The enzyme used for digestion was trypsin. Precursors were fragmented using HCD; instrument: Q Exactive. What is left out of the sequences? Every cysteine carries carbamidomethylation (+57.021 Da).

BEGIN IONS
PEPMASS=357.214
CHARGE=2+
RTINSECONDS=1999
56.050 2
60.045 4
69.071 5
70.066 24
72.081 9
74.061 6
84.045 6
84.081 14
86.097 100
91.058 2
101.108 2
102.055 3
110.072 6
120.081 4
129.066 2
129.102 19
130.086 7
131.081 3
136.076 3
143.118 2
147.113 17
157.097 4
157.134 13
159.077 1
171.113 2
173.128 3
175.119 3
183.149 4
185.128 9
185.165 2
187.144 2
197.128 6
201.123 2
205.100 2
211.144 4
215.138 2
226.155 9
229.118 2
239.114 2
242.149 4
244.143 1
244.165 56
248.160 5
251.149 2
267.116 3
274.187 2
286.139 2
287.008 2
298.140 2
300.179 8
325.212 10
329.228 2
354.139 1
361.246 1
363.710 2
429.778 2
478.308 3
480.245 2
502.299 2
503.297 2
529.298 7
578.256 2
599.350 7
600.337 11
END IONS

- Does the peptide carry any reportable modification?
  The answer is no.

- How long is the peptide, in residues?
  7 residues.

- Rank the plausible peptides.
  IAGLDPK
Estimated confidence: fairly high, 95%
Runners-up: -

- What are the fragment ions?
    70.066 imm. P
  84.081 imm. K-17
  86.097 imm. L/I
  101.108 imm. K
  129.066 internal AG
  129.102 y1-18
  130.086 y1-17
  143.118 internal GL-28
  147.113 y1
  157.134 a2
  171.113 internal GL
  185.128 b2
  201.123 internal LD-28
  226.155 y2-18
  229.118 internal LD
  242.149 b3
  244.165 y2
  286.139 internal GLD
  529.298 y5
  600.337 y6

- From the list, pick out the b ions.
  b2 and b3.

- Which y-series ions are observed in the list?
  y1, y2, y5 and y6.

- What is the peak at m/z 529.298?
  mz=529.298; ion=y5; description=the last 5 residues (GLDPK), charge 1+